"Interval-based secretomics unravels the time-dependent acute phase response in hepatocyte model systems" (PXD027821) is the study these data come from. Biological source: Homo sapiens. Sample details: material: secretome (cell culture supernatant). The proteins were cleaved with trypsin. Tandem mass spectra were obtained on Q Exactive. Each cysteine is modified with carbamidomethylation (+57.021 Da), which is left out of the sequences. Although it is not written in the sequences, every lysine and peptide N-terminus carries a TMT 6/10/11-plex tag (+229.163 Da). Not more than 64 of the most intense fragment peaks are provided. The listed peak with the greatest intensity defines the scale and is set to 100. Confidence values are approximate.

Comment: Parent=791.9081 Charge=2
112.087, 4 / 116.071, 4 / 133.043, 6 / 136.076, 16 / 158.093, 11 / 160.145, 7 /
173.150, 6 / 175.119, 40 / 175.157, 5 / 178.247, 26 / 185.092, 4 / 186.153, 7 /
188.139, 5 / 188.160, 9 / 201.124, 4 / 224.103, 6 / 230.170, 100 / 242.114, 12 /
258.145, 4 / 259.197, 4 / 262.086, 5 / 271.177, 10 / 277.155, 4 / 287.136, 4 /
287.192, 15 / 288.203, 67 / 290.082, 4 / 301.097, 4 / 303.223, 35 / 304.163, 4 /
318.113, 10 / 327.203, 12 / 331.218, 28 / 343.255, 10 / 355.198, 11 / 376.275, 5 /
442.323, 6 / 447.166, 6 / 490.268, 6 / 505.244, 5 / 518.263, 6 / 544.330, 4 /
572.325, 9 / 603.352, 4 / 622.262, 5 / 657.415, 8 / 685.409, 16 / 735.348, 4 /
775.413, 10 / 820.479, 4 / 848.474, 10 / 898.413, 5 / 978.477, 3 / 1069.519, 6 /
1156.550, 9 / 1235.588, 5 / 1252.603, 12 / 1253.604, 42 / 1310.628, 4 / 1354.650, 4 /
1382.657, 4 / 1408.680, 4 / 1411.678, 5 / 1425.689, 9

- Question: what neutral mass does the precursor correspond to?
  The value is 1581.802 Da, the product of (m/z − 1.00728) and 2.

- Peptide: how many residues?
  It contains 12 residues.

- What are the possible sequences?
  TPSGLYLGTCER, high

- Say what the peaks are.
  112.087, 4 [R-NH3 immonium] / 116.071, 4 [none] / 133.043, 6 [C(cam) immonium] / 136.076, 16 [Y immonium] / 158.093, 11 [y1-NH3] / 160.145, 7 [none] /
173.150, 6 [none] / 175.119, 40 [y1] / 175.157, 5 [none] / 178.247, 26 [none] / 185.092, 4 [none] / 186.153, 7 [none] /
188.139, 5 [none] / 188.160, 9 [none] / 201.124, 4 [none] / 224.103, 6 [int. PSG-H2O] / 230.170, 100 [cleaved tag] / 242.114, 12 [int. PSG] /
258.145, 4 [int. SGL] / 259.197, 4 [none] / 262.086, 5 [none] / 271.177, 10 [none] / 277.155, 4 [none] / 287.136, 4 [y2-NH3] /
287.192, 15 [none] / 288.203, 67 [none] / 290.082, 4 [none] / 301.097, 4 [none] / 303.223, 35 [a1] / 304.163, 4 [y2] /
318.113, 10 [none] / 327.203, 12 [none] / 331.218, 28 [b1] / 343.255, 10 [none] / 355.198, 11 [int. PSGL] / 376.275, 5 [none] /
442.323, 6 [none] / 447.166, 6 [y3-NH3] / 490.268, 6 [none] / 505.244, 5 [none] / 518.263, 6 [int. PSGLY] / 544.330, 4 [a4] /
572.325, 9 [b4] / 603.352, 4 [none] / 622.262, 5 [y5] / 657.415, 8 [a5] / 685.409, 16 [b5] / 735.348, 4 [y6] /
775.413, 10 [none] / 820.479, 4 [a6] / 848.474, 10 [b6] / 898.413, 5 [y7] / 978.477, 3 [none] / 1069.519, 6 [none] /
1156.550, 9 [none] / 1235.588, 5 [none] / 1252.603, 12 [y11] / 1253.604, 42 [none] / 1310.628, 4 [none] / 1354.650, 4 [none] /
1382.657, 4 [none] / 1408.680, 4 [none] / 1411.678, 5 [none] / 1425.689, 9 [none]

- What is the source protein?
  Basement membrane-specific heparan sulfate proteoglycan core protein (HSPG2, P98160), residues 1147 to 1158.